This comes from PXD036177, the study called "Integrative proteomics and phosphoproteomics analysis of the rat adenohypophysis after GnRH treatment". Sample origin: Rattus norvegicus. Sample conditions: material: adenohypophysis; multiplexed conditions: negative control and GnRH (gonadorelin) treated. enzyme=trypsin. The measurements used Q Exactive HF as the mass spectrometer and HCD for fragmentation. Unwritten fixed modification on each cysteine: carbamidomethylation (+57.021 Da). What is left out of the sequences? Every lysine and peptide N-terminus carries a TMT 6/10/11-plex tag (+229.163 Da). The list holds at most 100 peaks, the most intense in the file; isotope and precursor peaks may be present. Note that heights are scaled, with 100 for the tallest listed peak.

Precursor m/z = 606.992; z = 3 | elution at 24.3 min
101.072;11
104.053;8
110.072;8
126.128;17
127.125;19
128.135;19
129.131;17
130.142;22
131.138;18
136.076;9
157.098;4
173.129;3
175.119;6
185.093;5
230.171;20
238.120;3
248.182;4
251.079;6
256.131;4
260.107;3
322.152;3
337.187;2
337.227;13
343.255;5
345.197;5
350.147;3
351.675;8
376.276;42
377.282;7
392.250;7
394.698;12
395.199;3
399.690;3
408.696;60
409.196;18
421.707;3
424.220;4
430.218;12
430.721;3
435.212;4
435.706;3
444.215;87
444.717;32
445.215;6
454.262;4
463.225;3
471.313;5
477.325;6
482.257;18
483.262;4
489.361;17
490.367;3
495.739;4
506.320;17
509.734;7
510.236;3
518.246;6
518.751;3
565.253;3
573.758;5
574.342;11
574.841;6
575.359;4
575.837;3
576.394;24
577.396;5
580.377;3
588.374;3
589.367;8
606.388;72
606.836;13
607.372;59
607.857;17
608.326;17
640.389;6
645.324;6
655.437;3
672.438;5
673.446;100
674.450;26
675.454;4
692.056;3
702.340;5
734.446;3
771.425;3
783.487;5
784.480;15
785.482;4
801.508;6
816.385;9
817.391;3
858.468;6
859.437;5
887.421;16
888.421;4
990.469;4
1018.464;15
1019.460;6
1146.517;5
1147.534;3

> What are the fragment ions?
376.276: y1 +K
489.361: y2 +I
576.394: y3 +S
673.446: y4 +P
337.227: y4^2+
801.508: y5 +Q
345.197: b1 +D
482.257: b2 +H
645.324: b3 +Y
702.340: b4 +G
351.675: b4^2+
816.385: b5 +N
408.696: b5^2+
887.421: b6 +A
444.215: b6^2+
1018.464: b7 +M
509.734: b7^2+
1146.517: b8 +Q
655.437: y4-H2O
783.487: y5-H2O
784.480: y5-NH3
392.250: y5-H2O^2+
399.690: b5-H2O^2+
435.212: b6-H2O^2+
435.706: b6-NH3^2+
565.253: b8-NH3^2+
454.262: a2
990.469: a7
157.098: internal PS-CO
185.093: internal PS
260.107: internal MQ
101.072: Q immonium
104.053: M immonium
110.072: H immonium
136.076: Y immonium
230.171: tag ion
126.128: reporter ion
127.125: reporter ion
128.135: reporter ion
129.131: reporter ion
130.142: reporter ion
131.138: reporter ion
377.282: y1 isotope
409.196: b5^2+ isotope
444.717: b6^2+ isotope
445.215: b6^2+ 2nd isotope
483.262: b2 isotope
490.367: y2 isotope
510.236: b7^2+ isotope
577.396: y3 isotope
674.450: y4 isotope
675.454: y4 2nd isotope
785.482: y5-NH3 isotope
817.391: b5 isotope
888.421: b6 isotope
1019.460: b7 isotope

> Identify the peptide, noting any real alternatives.
DHYGNAMQPSIK
Confidence in the match: secure, 99%
Not ruled out: none close